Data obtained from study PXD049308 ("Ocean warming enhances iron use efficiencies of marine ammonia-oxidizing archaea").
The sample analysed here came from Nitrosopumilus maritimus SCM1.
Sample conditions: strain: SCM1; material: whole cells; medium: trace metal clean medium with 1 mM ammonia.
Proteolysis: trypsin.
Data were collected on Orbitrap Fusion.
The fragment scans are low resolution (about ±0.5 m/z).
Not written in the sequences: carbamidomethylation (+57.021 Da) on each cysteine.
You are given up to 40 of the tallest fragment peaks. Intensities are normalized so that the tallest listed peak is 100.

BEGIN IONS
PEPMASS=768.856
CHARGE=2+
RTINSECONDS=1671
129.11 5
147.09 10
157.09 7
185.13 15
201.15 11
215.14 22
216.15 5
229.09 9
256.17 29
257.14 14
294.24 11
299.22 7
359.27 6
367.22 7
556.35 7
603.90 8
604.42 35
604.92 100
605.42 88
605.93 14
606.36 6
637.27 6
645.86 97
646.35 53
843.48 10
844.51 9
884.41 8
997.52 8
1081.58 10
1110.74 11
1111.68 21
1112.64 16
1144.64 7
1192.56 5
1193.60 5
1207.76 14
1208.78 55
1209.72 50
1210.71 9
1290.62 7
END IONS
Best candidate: MDPGDEVRDDIFK [high, 90%]
Chemical formula: C65H101N17O24S; Calculated monoisotopic mass: 1535.6926 Da; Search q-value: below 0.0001; Protein: Glutamine synthetase (Nmar_1790, A9A3Y6); Location: 408-420; Observed mass: 1535.697 Da
Ion assignments: 129.11 (y1-H2O); 147.09 (y1); 229.09 (b2-H2O); 294.24 (y2); 637.27 (y5); 645.86 (y11++); 997.52 (b9-H2O); 1290.62 (y11)